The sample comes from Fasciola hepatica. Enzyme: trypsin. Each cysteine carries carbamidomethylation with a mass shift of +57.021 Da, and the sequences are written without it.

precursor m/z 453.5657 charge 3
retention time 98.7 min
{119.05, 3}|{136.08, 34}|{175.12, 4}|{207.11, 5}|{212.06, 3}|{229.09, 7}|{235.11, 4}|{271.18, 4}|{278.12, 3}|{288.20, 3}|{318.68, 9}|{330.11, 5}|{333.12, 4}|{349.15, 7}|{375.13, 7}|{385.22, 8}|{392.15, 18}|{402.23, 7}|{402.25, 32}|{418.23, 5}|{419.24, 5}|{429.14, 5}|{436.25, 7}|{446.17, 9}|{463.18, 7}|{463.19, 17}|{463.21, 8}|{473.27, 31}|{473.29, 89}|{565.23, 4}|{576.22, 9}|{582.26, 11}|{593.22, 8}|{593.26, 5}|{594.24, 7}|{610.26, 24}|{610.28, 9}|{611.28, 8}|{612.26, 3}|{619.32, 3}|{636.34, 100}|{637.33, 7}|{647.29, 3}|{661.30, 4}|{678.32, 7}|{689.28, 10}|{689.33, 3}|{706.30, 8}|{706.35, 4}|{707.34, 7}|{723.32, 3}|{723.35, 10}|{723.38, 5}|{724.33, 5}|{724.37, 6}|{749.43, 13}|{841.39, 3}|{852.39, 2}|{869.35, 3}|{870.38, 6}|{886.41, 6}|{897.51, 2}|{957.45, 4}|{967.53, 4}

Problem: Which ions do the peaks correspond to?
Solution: y1 +R (175.12) | y2 +I (288.20) | y3 +N (402.25) | y4 +A (473.29) | y5 +Y (636.34) | y5(2+) (318.68) | y6 +L (749.43) | y8 +AF (967.53) | b2 +NN (229.09) | b3 +Y (392.15) | b4 +A (463.19) | b5 +F (610.26) | b6 +L (723.35) | b7 +Y (886.41) | b8 +A (957.45) | y3-NH3 (385.22) | y5-NH3 (619.32) | b3-NH3 (375.13) | b4-NH3 (446.17) | b5-NH3 (593.22) | internal NYA (349.15) | imm Y (136.08)

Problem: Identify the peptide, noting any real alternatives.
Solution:
1) NNYAFLYANIR	confident

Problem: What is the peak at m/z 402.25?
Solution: The ion at m/z 402.25 is y3, corresponding to the last 3 residues (NIR), charge 1+.

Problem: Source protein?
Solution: Uncharacterized protein (D915_004302, A0A4E0RF41), residues 106 to 116.